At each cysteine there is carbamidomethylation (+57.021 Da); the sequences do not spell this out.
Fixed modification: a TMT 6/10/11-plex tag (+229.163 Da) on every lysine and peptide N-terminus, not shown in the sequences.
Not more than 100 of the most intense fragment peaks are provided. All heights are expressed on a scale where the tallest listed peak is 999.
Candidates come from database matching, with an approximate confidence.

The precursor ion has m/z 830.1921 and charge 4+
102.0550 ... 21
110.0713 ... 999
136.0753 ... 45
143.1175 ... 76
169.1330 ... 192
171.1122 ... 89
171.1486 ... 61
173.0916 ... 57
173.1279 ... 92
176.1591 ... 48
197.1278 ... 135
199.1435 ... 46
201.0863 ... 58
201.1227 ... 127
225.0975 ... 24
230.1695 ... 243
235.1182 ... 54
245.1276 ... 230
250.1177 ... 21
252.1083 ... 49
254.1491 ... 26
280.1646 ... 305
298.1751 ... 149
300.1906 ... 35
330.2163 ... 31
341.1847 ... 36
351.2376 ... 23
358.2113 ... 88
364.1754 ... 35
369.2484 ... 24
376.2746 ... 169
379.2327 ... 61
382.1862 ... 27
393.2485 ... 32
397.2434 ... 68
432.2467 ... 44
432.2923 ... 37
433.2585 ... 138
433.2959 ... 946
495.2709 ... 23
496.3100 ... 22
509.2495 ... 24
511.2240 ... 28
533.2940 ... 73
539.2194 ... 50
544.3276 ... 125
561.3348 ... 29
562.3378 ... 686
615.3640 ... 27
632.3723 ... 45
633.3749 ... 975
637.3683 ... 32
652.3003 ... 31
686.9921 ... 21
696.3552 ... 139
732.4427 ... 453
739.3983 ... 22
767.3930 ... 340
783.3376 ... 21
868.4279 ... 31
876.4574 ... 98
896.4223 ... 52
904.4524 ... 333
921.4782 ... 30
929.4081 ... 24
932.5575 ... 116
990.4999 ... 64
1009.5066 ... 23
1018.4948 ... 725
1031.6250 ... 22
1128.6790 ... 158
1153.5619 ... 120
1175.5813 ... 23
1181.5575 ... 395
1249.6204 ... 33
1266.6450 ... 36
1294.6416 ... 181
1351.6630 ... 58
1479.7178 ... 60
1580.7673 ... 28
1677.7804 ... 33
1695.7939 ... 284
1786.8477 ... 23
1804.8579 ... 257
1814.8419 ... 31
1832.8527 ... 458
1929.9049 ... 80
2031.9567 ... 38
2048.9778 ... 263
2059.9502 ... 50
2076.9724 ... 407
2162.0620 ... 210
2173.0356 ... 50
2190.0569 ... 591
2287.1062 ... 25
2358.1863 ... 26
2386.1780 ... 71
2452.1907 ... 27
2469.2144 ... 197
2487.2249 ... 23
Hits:
* AMTYAHNYLGQTDHPFLPVTVVAEGK (99%)
Calculated mass: 3316.7320 Da; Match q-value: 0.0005; From protein: Gelsolin-like domain-containing protein (NEMVEDRAFT_v1g98476, A7RZ88); Protein positions: 314-339; Protein's organism: Nematostella vectensis; Precursor neutral mass: 3316.739 Da
Identified fragments: 102.0550: imm E; 110.0713: imm H; 136.0753: imm Y; 143.1175: int LG-28; 169.1330: int PV-28; 171.1122: int LG; 171.1486: int VV-28; 173.0916: int AE-28; 173.1279: int VT-28; 197.1278: int PV; 199.1435: int VV; 201.0863: int AE; 201.1227: int VT; 230.1695: whole tag; 235.1182: int HP; 245.1276: int PF; 252.1083: int HN; 280.1646: int PVT-18; 298.1751: int PVT; 300.1906: int VTV; 358.2113: y5-17^2; 376.2746: y1; 382.1862: int HPF; 397.2434: int PVTV; 432.2467: b2; 433.2959: y2; 495.2709: int HPFL; 496.3100: int PVTVV; 533.2940: b3; 544.3276: y3-18; 562.3378: y3; 615.3640: y4-18; 633.3749: y4; 696.3552: b4; 732.4427: y5; 739.3983: a5; 767.3930: b5; 876.4574: a6; 904.4524: b6; 932.5575: y7; 990.4999: a7; 1018.4948: b7; 1031.6250: y8; 1128.6790: y9; 1153.5619: a8; 1181.5575: b8; 1266.6450: a9; 1294.6416: b9; 1351.6630: b10; 1479.7178: b11; 1580.7673: b12; 1677.7804: b13-18; 1695.7939: b13; 1804.8579: a14; 1814.8419: b14-18; 1832.8527: b14; 1929.9049: b15; 2048.9778: a16; 2059.9502: b16-17; 2076.9724: b16; 2162.0620: a17; 2173.0356: b17-17; 2190.0569: b17; 2287.1062: b18; 2358.1863: a19; 2386.1780: b19; 2469.2144: b20-18; 2487.2249: b20

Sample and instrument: Origin (species): Nematostella vectensis. Experimental condition: material: decellularized mesoglea (extracellular matrix). The protease used was trypsin. Tandem mass spectra were obtained on Q Exactive.